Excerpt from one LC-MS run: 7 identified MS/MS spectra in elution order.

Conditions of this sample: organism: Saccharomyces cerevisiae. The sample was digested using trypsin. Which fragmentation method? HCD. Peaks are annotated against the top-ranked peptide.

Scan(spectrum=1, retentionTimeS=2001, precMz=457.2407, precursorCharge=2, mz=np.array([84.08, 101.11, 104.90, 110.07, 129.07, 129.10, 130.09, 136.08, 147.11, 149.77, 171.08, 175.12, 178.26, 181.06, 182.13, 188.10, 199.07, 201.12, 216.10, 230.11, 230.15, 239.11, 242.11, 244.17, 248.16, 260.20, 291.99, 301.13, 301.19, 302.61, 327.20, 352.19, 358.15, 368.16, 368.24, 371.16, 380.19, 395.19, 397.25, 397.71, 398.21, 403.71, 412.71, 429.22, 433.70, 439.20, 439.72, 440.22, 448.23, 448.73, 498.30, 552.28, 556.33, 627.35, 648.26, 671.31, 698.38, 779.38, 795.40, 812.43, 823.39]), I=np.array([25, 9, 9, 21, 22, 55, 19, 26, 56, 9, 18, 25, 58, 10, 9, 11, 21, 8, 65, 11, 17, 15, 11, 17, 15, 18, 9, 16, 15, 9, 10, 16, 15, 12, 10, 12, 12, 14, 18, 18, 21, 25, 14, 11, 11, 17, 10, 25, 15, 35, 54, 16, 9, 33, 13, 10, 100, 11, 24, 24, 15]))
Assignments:
147.11: y1+
260.20: y2+
397.25: y3+
498.30: y4+
627.35: y5+
698.38: y6+
812.43: y7+
216.10: b2+
129.10: y1-H2O+
130.09: y1-NH3+
795.40: y7-NH3+
397.71: y7-H2O++
398.21: y7-NH3++
199.07: b2-NH3+
188.10: a2+
448.23: prec-H2O++
448.73: prec-NH3++
239.11: TH internal
352.19: THL internal
84.08: Imm-K-NH3
101.11: Imm-K
110.07: Imm-H
Sequence: TNAETHLK
Reliability: 99%

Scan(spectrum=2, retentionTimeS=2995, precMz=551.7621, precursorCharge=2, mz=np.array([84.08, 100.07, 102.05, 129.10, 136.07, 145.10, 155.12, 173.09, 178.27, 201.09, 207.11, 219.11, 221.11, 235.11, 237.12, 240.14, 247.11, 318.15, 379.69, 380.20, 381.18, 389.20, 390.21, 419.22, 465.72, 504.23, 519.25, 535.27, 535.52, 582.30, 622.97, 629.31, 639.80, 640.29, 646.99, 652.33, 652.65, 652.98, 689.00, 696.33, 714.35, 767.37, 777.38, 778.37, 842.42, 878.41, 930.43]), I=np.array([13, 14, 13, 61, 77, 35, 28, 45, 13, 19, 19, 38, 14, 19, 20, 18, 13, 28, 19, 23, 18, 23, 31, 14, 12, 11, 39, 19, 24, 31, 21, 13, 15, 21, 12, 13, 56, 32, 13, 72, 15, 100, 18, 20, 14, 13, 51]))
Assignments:
419.22: y4+
696.33: y6+
767.37: y7+
930.43: y8+
465.72: y8++
173.09: b2+
129.10: y1-H2O+
318.15: b3-H2O+
145.10: a2+
84.08: Imm-K-NH3
136.07: Imm-Y
Sequence: ATYANYNSAK
Reliability: 90%

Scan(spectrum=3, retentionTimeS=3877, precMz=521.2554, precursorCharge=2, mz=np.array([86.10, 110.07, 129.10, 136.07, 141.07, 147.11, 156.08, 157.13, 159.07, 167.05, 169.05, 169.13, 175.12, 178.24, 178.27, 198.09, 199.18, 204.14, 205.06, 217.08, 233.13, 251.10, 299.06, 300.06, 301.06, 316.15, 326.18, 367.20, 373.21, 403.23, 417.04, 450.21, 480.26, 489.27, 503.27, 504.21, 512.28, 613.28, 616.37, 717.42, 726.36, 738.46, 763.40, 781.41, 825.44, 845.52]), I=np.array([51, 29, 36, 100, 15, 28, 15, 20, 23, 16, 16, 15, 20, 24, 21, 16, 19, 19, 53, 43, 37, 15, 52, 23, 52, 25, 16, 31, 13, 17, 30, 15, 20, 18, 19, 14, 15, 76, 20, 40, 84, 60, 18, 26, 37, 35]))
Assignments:
175.12: y1+
450.21: y3+
613.28: y4+
726.36: y5+
825.44: y6+
217.08: b2+
316.15: b3+
86.10: Imm-L/I
136.07: Imm-Y
Sequence: TDVLYC[+71.0371]TR
Reliability: 90%

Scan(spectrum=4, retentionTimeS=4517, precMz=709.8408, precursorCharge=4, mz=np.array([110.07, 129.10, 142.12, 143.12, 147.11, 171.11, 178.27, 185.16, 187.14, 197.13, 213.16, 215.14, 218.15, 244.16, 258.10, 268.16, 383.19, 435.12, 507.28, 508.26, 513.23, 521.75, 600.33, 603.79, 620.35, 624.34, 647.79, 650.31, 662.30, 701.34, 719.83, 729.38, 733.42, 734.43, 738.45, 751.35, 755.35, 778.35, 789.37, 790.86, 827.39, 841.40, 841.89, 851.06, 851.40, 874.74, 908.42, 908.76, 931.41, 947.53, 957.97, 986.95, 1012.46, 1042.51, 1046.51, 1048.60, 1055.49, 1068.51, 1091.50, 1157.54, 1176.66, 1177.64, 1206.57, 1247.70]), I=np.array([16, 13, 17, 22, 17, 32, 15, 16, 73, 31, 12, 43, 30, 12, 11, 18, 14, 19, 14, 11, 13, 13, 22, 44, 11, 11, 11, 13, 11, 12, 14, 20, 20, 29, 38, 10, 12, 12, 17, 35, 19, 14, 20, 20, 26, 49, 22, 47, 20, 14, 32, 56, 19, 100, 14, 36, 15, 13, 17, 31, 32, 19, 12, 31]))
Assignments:
147.11: y1+
218.15: y2+
600.33: y6+
729.38: y7+
1042.51: y10+
521.75: y10++
1157.54: y11+
986.95: y18++
1055.49: y19++
827.39: y23+++
851.06: y24+++
874.74: y25+++
908.42: y26+++
215.14: b2+
129.10: y1-H2O+
513.23: y10-NH3++
197.13: b2-H2O+
268.16: b3-H2O+
187.14: a2+
143.12: VA-CO internal
171.11: VA internal
383.19: PVAD internal
110.07: Imm-H
908.76: y26+++ M+1
Sequence: ITAADALAHPYSAPYHDPTDEPVADAK
Reliability: 90%

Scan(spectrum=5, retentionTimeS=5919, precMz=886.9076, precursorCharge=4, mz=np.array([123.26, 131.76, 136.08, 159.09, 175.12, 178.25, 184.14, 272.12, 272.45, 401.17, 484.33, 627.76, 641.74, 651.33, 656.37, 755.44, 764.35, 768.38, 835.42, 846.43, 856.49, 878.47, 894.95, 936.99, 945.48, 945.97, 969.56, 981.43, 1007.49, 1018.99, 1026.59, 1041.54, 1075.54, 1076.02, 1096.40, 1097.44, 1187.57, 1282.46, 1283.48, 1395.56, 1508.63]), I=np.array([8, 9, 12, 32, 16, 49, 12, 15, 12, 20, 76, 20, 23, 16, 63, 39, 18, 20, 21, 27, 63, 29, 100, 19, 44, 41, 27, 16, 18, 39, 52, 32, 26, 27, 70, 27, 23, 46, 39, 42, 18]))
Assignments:
175.12: y1+
651.33: y5+
1007.49: y9+
768.38: y14++
846.43: y16++
894.95: y17++
945.48: y18++
1018.99: y19++
1075.54: y20++
1096.40: b10+
1282.46: b11+
641.74: b11++
1395.56: b12+
1508.63: b13+
401.17: GLDD internal
136.08: Imm-Y
159.09: Imm-W
Sequence: DMGGRDEGYDWLIM(+15.99)TPGVGLDDKGDALGQQYR
Reliability: 90%

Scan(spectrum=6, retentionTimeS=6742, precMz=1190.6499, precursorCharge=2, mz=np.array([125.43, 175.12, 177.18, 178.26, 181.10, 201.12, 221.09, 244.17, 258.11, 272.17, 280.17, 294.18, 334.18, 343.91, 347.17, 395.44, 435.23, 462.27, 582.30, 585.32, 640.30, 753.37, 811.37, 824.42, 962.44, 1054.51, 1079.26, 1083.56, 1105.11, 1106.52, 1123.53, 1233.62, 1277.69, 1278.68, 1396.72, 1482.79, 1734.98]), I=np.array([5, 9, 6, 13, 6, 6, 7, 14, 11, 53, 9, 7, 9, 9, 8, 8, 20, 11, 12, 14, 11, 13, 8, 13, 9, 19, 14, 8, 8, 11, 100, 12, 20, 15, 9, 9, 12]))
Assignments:
294.18: y2+
585.32: y5+
1277.69: y11+
221.09: b2+
334.18: b3+
1482.79: b13+
Sequence: YGILSIDDLIHEIITVGPHFK
Reliability: 90%

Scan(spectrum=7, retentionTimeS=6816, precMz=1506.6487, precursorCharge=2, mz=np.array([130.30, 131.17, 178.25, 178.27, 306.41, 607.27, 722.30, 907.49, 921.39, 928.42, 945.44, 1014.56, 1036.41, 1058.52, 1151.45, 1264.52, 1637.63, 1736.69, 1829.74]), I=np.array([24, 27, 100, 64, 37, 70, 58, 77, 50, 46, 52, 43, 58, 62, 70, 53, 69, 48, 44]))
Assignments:
607.27: y5+
722.30: y6+
921.39: y8+
1036.41: y9+
1151.45: y10+
1264.52: y11+
1637.63: y14+
1736.69: y15+
945.44: b9+
1058.52: b10+
928.42: b9-NH3+
Sequence: NSGFDPLDVLAM(+15.99)VEDELDDAQDSDETR
Reliability: 90%